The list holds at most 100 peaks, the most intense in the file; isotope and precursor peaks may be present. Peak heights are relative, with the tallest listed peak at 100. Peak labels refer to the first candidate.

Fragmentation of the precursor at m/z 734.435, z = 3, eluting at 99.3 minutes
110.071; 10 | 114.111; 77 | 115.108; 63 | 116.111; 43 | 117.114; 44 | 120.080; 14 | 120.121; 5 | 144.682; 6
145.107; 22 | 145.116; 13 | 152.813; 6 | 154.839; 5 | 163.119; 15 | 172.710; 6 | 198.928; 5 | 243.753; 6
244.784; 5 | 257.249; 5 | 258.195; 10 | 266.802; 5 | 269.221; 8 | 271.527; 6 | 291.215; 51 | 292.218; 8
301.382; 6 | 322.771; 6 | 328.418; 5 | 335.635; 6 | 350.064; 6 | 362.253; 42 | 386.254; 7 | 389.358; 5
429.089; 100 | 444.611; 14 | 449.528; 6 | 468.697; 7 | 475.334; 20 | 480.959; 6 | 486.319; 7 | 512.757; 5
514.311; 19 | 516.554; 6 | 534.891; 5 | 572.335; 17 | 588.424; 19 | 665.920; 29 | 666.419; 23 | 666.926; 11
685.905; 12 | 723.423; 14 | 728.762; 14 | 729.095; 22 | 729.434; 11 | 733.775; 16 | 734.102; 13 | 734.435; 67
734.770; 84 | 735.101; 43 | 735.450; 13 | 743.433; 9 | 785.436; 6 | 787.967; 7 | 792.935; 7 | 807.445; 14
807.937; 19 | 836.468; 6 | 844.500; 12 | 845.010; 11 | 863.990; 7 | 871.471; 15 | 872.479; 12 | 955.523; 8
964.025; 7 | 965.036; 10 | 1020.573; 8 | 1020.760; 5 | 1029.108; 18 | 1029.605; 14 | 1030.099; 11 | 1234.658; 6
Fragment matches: 291.22 y1 | 362.25 y2 | 475.33 y3 | 588.42 y4 | 665.92 y9++ | 723.42 y10++ | 787.97 y11++ | 844.50 y12++ | 258.20 b1 | 386.25 b2 | 514.31 b3 | 871.47 b6 | 572.34 b7++ | 685.91 b9++ | 807.45 b11++ | 863.99 b12++ | 964.03 y14-NH3++ | 486.32 a3 | 728.76 precursor-NH3+++ | 734.44 precursor+++ | 114.11 reporter | 115.11 reporter | 116.11 reporter | 117.11 reporter | 292.22 y1 13C | 666.42 y9++ 13C | 666.93 y9++ 13C2 | 729.10 precursor-NH3+++ 13C | 729.43 precursor-NH3+++ 13C2 | 734.77 precursor+++ 13C | 735.10 precursor+++ 13C2 | 872.48 b6 13C
Call: (itraq4)-LQQLEDK(itraq4)LNNELLAK(itraq4) (prob. 0.99)
PTMs: an iTRAQ 4-plex tag on the N-terminus, an iTRAQ 4-plex tag on K7 and an iTRAQ 4-plex tag on K15 | Monoisotopic mass: 2200.2793 Da | Intensity explained: 62% | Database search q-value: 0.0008 | Stretches of unproven order: L8-N9, N10-E11

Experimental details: The specimen is from Homo sapiens. Recorded for this sample: strain: HCT116; material: cells; health: colorectal cancer; itraq mix: metastatic clone (116, 117) vs non-metastatic parent clone (114, 115). Enzyme used for proteolysis: trypsin. Tandem mass spectra were obtained on LTQ Orbitrap Velos.